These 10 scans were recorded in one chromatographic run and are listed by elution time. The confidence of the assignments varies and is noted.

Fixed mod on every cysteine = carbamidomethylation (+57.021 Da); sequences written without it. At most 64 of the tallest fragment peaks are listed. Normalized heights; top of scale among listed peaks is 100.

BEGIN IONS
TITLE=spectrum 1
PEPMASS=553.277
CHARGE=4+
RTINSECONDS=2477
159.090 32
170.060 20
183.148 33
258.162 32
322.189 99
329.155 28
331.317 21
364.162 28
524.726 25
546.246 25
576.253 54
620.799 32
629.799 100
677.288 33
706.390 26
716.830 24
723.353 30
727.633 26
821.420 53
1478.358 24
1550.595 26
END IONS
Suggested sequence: LKAYLM(+15.99)SQPLAYHTPDCGK isolated at M+1
Assignment confidence: 0.90
Formula: C98H153N25O29S2
Calculated monoisotopic mass: 2208.0707 Da
Intensity explained: 24%
Observed mass: 2209.079 Da (M+1 peak)
Ions assigned: y3 at 364.162, y9^2+ at 524.726, y11^2+ at 629.799, y6 at 677.288

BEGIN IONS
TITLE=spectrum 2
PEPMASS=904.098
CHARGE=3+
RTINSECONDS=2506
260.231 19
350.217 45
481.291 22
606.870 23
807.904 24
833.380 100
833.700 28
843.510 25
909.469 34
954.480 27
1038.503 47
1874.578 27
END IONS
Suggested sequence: VIHNEFTLGEECELETM(+15.99)TGEKVK isolated at M+1
Assignment confidence: 0.60
Observed mass: 2709.272 Da (M+1 peak)
Ions assigned: b3 at 350.217, y8 at 909.469, y9 at 1038.503

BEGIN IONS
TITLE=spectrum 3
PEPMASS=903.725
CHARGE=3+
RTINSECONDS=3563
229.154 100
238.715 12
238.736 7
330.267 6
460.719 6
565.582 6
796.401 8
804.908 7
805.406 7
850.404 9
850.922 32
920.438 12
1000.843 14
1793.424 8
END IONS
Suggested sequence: MSHTLNHVPMPCDWNQWNCAPL isolated at M+1
Assignment confidence: 0.50
Observed mass: 2708.153 Da (M+1 peak)
Ions assigned: y2 at 229.154, b8^2+ at 460.719, b8 at 920.438

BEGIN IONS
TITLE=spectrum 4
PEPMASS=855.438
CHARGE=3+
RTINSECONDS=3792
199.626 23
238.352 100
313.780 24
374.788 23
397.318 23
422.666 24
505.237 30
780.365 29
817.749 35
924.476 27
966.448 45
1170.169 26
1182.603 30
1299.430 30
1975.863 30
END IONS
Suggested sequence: LSSLDVTHAALVDKFWQFGGSER isolated at M+1
Assignment confidence: 0.60
Observed mass: 2563.292 Da (M+1 peak)
Ions assigned: y5 at 505.237, y7 at 780.365, b9 at 924.476, y8 at 966.448

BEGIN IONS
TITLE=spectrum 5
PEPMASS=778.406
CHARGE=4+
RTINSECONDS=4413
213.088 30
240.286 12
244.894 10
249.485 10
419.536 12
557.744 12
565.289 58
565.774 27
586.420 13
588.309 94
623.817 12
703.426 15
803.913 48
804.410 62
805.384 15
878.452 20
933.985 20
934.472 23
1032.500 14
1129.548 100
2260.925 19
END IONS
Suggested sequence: KKEVFAPTSIFQDDFIIPDISEPGTWK isolated at M+2
Assignment confidence: 0.60
Observed mass: 3109.595 Da (M+2 peak)
Ions assigned: internal PD at 213.088, y10^2+ at 565.289, y5 at 588.309, b6 at 703.426, b14^2+ at 803.913, b14^2+ isotope at 804.410, b16^2+ at 933.985, y9 at 1032.500, y10 at 1129.548

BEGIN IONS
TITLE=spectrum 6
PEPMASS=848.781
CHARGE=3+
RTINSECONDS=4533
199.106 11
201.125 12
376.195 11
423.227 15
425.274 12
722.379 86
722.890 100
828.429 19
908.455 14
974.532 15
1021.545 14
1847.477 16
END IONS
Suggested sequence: DIDKIISWQPPEVIQQYLSGGR isolated at M+2
Assignment confidence: 0.55
Alternatives: DIDKIISWQ(+0.98)PPEVIQQYLSGGR isolated at M+1 (0.05)
The 1 Da shift has two readings: isotope or deamidation.
Observed mass: 2543.321 Da (M+2 peak)
Ions assigned (first sequence): a2 at 201.125, y4 at 376.195, internal PPEV at 423.227, y13^2+ at 722.379, y8 at 908.455, y9 at 1021.545

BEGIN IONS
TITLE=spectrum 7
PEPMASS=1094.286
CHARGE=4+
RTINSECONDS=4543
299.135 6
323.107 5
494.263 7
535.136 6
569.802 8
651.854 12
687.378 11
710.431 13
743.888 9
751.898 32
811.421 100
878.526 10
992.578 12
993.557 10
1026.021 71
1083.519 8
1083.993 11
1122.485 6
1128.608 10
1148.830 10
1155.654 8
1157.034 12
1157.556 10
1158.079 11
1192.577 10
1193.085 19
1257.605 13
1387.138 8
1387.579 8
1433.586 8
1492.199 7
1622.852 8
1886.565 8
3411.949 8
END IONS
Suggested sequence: LVLNRNPANYFAEVEQMAFDPSNMPPGIEPSPDKMLQGR isolated at M+1
Assignment confidence: 0.85
Formula: C192H298N52O59S3
Calculated monoisotopic mass: 4372.1079 Da
Intensity explained: 71%
Observed mass: 4373.115 Da (M+1 peak)
Ions assigned: internal PSN at 299.135, internal PPGIE at 494.263, b10-NH3^2+ at 569.802, b11^2+ at 651.854, b12^2+ at 687.378, b6 at 710.431, b13^2+ at 751.898, y15^2+ at 811.421, b8 at 878.526, b9 at 992.578, y19^2+ at 1026.021, y20^2+ at 1083.519, y21^2+ at 1157.034, y22^2+ at 1192.577, y22^2+ isotope at 1193.085, y11 at 1257.605, y27-NH3^2+ at 1492.199

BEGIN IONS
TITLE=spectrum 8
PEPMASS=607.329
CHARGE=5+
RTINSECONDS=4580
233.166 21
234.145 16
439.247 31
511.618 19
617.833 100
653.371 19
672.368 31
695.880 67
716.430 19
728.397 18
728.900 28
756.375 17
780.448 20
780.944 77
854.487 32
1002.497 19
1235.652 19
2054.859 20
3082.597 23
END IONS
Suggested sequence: IRDLELHVSGNVGWLLNLFHNQIESK isolated at M+1
Assignment confidence: 0.60
Observed mass: 3031.609 Da (M+1 peak)
Ions assigned: y2 at 234.145, b7^2+ at 439.247, b11^2+ at 617.833, b13^2+ at 695.880, y12^2+ at 728.397, y12^2+ isotope at 728.900, y8 at 1002.497

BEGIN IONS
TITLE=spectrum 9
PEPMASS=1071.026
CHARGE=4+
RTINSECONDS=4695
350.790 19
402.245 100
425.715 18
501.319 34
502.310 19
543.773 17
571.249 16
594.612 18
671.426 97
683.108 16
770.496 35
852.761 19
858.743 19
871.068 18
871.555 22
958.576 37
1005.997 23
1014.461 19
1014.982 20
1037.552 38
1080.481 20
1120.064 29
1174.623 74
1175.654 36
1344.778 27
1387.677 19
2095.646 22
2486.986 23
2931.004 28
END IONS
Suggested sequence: RLPEAIEEVKN(+0.98)GGWSSWSPLWMCGYGLSESTVGIVGLGR isolated at M+2
Assignment confidence: 0.55
Observed mass: 4280.075 Da (M+2 peak)
Ions assigned: y4 at 402.245, y5 at 501.319, y7 at 671.426, y8 at 770.496, y10 at 958.576, b18-NH3^2+ at 1005.997

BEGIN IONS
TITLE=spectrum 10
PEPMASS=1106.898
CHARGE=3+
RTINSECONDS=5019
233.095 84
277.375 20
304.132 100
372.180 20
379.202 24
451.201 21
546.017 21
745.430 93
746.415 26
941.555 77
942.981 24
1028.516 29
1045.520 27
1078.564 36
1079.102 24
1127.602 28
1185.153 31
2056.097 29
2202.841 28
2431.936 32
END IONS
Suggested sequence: TMAFLEEELVVTACGLYTYGKPVPGLVTMK isolated at M+1
Assignment confidence: 0.90
Formula: C151H241N33O44S3
Calculated monoisotopic mass: 3316.6797 Da
Intensity explained: 59%
Observed mass: 3317.672 Da (M+1 peak)
Ions assigned: b2 at 233.095, b3 at 304.132, y3 at 379.202, b4 at 451.201, y7 at 745.430, y9 at 941.555, y19^2+ at 1028.516, y21^2+ at 1127.602

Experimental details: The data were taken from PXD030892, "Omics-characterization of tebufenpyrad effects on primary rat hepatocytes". Organism: Rattus norvegicus. The study examines how the pesticide and mitochondrial complex I inhibitor tebufenpyrad affects liver cells using proteomics. Primary rat hepatocytes were exposed for 24 hours to tebufenpyrad or a DMSO solvent control in triplicate, and both cell lysates and culture media (secretome) were analysed. Sample conditions: treatment: vehicle (DMSO); dose: 0 µM (1% DMSO); time: 24 h. Peptides were generated by digestion with trypsin. Run on Q Exactive.